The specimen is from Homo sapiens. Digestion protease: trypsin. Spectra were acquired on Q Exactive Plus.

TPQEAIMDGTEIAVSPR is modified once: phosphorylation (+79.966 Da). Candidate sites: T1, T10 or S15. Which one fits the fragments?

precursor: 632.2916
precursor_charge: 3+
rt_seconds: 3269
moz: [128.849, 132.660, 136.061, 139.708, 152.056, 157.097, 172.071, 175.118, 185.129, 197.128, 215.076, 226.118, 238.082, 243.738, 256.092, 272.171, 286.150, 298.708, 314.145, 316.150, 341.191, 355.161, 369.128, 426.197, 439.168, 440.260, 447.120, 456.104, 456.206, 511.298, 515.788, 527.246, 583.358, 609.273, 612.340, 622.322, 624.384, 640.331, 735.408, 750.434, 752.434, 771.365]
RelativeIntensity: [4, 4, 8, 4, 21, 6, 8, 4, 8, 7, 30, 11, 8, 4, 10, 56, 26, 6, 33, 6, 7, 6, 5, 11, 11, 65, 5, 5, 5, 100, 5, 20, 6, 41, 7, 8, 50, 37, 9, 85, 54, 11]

S15 is the site: TPQEAIMDGTEIAVS[Phospho]PR. The ions y7²⁺ at 426.197, y3 at 439.168 and y5 at 609.273 fit S15 and not T10. There is a fit between b5 at 527.246, y5 at 609.273 and b6 at 640.331 and S15, and none between b5 at 527.246, y5 at 609.273 and b6 at 640.331 and T1.

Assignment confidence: almost certain
Fragment annotation:
175.12	y1
272.17	y2
439.17	y3
609.27	y5
426.20	y7²⁺
456.21	b4
527.25	b5
640.33	b6
771.37	b7
341.19	y3-H3PO4
440.26	y4-H3PO4
511.30	y5-H3PO4
624.38	y6-H3PO4
622.32	b6-H2O
185.13	int AI
226.12	int PQ
355.16	int PQE